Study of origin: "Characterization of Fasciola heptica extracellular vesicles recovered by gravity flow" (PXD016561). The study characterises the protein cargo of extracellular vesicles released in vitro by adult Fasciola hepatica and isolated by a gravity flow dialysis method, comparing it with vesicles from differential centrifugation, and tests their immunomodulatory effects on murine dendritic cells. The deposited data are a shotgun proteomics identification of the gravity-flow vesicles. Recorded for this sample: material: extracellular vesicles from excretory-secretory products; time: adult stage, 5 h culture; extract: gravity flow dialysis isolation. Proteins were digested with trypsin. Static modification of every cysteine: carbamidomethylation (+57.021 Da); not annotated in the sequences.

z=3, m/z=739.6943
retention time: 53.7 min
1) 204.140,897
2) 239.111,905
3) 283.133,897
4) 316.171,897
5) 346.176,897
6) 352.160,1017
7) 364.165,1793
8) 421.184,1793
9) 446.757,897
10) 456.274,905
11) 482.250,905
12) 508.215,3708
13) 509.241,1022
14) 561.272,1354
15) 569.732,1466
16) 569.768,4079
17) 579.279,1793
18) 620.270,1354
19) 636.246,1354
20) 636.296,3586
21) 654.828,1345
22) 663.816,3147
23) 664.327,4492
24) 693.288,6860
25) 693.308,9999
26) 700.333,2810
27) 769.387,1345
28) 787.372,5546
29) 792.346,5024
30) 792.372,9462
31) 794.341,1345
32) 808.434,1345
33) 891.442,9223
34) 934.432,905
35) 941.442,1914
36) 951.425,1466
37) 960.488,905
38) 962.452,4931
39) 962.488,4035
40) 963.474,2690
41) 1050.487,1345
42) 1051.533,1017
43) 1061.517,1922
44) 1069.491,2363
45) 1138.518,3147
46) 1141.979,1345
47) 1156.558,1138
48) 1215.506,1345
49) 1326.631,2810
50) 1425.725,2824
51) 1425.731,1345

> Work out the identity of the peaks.
239.111 [internal HT]; 364.165 [y3]; 421.184 [y4]; 508.215 [y5]; 569.768 [b11-H2O++]; 654.828 [b13-H2O++]; 663.816 [b13++]; 693.308 [y7]; 700.333 [b6]; 787.372 [b7]; 792.372 [y8]; 891.442 [y9]; 941.442 [b9]; 962.488 [y10]; 1069.491 [b10]; 1138.518 [b11-H2O]; 1156.558 [b11]; 1326.631 [b13]; 1425.725 [b14]

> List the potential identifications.
NFSHTISPGQSVAVVGQSGCGK, 0.99

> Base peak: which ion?
The ion observed at m/z 693.308 is y7. It represents the last 7 residues (GQSGCGK), charge 1+.

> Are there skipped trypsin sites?
No missed sites.